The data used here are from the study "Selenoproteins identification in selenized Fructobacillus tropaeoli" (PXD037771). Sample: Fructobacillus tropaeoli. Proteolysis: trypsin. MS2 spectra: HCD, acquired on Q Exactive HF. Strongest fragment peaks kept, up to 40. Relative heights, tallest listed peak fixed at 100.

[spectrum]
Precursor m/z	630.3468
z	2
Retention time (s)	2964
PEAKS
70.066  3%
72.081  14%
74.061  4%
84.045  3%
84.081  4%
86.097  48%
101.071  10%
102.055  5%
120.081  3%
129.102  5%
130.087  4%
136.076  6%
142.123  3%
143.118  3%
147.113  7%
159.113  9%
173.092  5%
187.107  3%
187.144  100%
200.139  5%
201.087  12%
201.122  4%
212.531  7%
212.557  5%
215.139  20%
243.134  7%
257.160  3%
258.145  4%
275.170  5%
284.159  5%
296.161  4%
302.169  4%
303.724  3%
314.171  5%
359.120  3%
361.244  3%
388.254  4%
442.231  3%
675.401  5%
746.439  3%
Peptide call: TISVDQDLIQK
P(correct): 98%
Modified residues: none
Formula: C54H94N14O20
Calculated monoisotopic mass: 1258.6769 Da
Precursor error: +1.7 ppm
Matched intensity: 75%
Precursor neutral mass: 1258.679 Da
Ions assigned: 147.113 is y1; 275.170 is y2; 388.254 is y3; 215.139 is b2; 302.169 is b3; 129.102 is y1-H2O; 130.087 is y1-NH3; 257.160 is y2-H2O; 258.145 is y2-NH3; 284.159 is b3-H2O; 74.061 is a1; 187.144 is a2; 159.113 is int SV-CO; 187.107 is int SV; 201.122 is int IS; 359.120 is int DQD; 72.081 is imm. V; 84.045 is imm. Q-NH3; 84.081 is imm. K-NH3; 86.097 is imm. L/I; 101.071 is imm. Q